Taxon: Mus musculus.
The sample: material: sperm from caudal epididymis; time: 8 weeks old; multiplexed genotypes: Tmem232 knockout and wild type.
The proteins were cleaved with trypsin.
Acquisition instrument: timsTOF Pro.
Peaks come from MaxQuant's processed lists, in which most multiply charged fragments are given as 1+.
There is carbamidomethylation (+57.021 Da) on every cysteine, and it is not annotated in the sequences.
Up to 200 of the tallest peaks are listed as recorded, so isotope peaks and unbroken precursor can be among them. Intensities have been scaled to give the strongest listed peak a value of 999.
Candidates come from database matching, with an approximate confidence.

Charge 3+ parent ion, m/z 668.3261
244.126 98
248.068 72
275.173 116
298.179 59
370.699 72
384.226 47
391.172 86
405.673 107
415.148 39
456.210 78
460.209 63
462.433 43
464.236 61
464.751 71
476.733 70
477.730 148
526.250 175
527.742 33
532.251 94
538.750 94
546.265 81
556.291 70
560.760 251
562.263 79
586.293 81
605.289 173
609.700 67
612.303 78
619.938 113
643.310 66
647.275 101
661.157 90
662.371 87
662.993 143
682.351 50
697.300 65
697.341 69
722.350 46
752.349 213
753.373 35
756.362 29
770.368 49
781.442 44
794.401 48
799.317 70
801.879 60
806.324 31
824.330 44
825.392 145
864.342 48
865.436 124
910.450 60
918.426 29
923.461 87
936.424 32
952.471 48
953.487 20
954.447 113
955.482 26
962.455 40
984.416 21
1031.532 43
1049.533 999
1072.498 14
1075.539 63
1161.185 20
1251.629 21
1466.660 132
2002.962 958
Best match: TKHCLGQEPSIFSQDQK
P(correct): 0.99
Modified residues: only the fixed ones
Formula: C85H135N25O29S
Theoretical neutral mass: 2001.9578 Da
Error: -0.7 ppm
Explained intensity: 53%
Cleavages seen: 8 of 16
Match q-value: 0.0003
Source protein: Fibrous sheath-interacting protein 2 (Fsip2, A2ARZ3)
Protein positions: 1076-1092
Precursor neutral mass: 2001.956 Da
Explained peaks: y2 = 275.173, y8++ = 476.733, b8++ = 477.730, b9++ = 526.250, b10-H2O++ = 560.760, y5 = 605.289, b6 = 697.341, y6 = 752.349, b7 = 825.392, y7 = 865.436, b8-H2O = 936.424, y8 = 952.471, b8 = 954.447, y9-H2O = 1031.532, y9 = 1049.533, b11 = 1251.629, precursor = 2002.962